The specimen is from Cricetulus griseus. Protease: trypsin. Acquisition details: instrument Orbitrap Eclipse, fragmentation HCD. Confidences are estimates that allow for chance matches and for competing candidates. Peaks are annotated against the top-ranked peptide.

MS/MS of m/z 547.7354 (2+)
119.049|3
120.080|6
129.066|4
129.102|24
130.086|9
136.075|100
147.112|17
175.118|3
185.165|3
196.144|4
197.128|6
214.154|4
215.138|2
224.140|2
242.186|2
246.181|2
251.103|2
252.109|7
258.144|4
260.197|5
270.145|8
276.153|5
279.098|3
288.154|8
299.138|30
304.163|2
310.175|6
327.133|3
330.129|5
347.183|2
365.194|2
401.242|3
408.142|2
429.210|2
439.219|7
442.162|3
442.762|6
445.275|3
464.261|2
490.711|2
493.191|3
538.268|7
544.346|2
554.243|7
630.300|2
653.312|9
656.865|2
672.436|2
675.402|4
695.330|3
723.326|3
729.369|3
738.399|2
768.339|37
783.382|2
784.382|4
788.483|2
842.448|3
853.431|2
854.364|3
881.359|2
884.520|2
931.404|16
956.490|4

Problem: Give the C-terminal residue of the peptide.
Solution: K, lysine.

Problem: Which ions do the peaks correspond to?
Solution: 147.112 [y1 +K], 276.153 [y2 +E], 439.219 [y3 +Y], 554.243 [y4 +D], 653.312 [y5 +V], 768.339 [y6 +D], 931.404 [y7 +Y], 327.133 [b2 +YY], 442.162 [b3 +D], 129.102 [y1-H2O], 130.086 [y1-NH3], 258.144 [y2-H2O], 299.138 [a2], 251.103 [internal YD-CO], 279.098 [internal YD], 330.129 [internal DVD], 408.142 [internal DYE], 493.191 [internal YDVD], 136.075 [immonium Y]

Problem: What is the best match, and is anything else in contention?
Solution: YYDVDYEK (99%)

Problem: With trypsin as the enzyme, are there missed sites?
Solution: None present.

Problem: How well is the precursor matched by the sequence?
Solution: Taking 547.7375 as the calculated m/z, the error equals -3.8 ppm.